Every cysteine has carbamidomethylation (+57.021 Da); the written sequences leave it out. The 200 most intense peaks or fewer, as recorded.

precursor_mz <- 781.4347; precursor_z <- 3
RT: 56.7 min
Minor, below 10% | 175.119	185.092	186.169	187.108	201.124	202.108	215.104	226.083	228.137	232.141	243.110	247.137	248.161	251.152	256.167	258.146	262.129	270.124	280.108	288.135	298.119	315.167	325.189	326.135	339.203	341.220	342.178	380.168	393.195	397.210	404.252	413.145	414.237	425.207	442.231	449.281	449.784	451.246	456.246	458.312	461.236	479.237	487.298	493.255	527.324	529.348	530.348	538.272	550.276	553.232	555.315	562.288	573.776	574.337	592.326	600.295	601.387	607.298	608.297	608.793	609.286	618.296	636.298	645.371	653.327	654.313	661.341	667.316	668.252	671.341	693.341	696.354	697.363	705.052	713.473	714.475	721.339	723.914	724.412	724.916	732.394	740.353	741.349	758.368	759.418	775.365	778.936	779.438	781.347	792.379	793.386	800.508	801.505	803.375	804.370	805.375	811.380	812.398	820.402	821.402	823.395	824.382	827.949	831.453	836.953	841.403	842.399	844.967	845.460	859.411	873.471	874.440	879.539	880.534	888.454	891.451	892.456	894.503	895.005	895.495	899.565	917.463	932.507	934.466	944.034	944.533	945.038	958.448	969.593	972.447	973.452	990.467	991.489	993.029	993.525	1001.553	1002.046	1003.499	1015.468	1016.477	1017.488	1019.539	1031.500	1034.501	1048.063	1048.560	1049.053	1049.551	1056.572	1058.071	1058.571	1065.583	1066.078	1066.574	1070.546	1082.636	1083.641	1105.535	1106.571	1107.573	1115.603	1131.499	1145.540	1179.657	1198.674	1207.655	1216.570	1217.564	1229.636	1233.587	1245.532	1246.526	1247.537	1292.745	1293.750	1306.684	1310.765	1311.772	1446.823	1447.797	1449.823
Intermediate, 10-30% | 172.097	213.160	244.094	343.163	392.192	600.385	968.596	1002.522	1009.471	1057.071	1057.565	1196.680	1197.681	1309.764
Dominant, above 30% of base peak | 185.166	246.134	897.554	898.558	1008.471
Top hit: IVQDVVNQHINNAPSLAAGLIR
Confidence in the match: almost certain
Other possibilities: n/a
Modified residues: none
Formula: C102H172N32O31
Explained intensity: 50%
Bond coverage: 17 of 21
Residues whose order the peaks leave open: I1-V2, N7-Q8, G19-I21
Fragment assignments:
- y1+, 175.119
- y4+, 458.312
- y5+, 529.348
- y6+, 600.385
- y7+, 713.473
- y8+, 800.508
- y9+, 897.554
- y9++, 449.281
- y10+, 968.596
- y11+, 1082.636
- y12+, 1196.680
- y13+, 1309.764
- y14+, 1446.823
- y14++, 723.914
- y16++, 844.967
- y17++, 894.503
- y18++, 944.034
- y19++, 1001.553
- y20++, 1065.583
- b2+, 213.160
- b3+, 341.220
- b4+, 456.246
- b5+, 555.315
- y9-H2O+, 879.539
- y12-NH3+, 1179.657
- y13-NH3+, 1292.745
- y15-H2O++, 778.936
- y15-NH3++, 779.438
- y19-NH3++, 993.029
- y20-H2O++, 1056.572
- y20-NH3++, 1057.071
- b20-NH3++, 1019.539
- a2+, 185.166
- a5+, 527.324
- int. PS, 185.092
- int. DV-CO, 187.108
- int. SL, 201.124
- int. DV, 215.104
- int. VQ, 228.137
- int. NQ, 243.110
- int. QD, 244.094
- int. HI, 251.152
- int. LAA, 256.167
- int. VNQ, 342.178
- int. VQD, 343.163
- int. NQH, 380.168
- int. VQDV, 442.231
- int. VNQH, 479.237
- int. NQHI, 493.255
- a2+ M+1, 186.169
- y9++ M+1, 449.784
- y5+ M+1, 530.348
- y6+ M+1, 601.387
- y7+ M+1, 714.475
- y14++ M+1, 724.412
- y14++ M+2, 724.916
- y8+ M+1, 801.505
- y17++ M+1, 895.005
- y9+ M+1, 898.558
- y9+ M+2, 899.565
- y18++ M+1, 944.533
- y18++ M+2, 945.038
- y10+ M+1, 969.593
- y19-NH3++ M+1, 993.525
- y19++ M+1, 1002.046
- y20-NH3++ M+1, 1057.565
- y20-NH3++ M+2, 1058.071
- y20-NH3++ M+3, 1058.571
- y20++ M+1, 1066.078
- y20++ M+2, 1066.574
- y11+ M+1, 1083.641
- y12+ M+1, 1197.681
- y12+ M+2, 1198.674
- y13-NH3+ M+1, 1293.750
- y13+ M+1, 1310.765
- y13+ M+2, 1311.772

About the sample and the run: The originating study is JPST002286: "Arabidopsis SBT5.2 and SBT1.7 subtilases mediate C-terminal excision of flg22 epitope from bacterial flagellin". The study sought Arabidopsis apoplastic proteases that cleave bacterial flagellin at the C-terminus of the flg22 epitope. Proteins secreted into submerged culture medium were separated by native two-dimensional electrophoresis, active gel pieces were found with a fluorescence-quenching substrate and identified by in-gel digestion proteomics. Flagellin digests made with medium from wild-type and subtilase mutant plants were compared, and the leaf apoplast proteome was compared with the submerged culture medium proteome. Sample details: organism: Arabidopsis thaliana; strain: Columbia; material: submerged culture medium; genotype: wild type; medium: B5 liquid medium with 1% sucrose; extract: Lys-C/trypsin digest. Peptides were produced with trypsin as the protease. Recorded with HCD fragmentation (instrument: Q Exactive).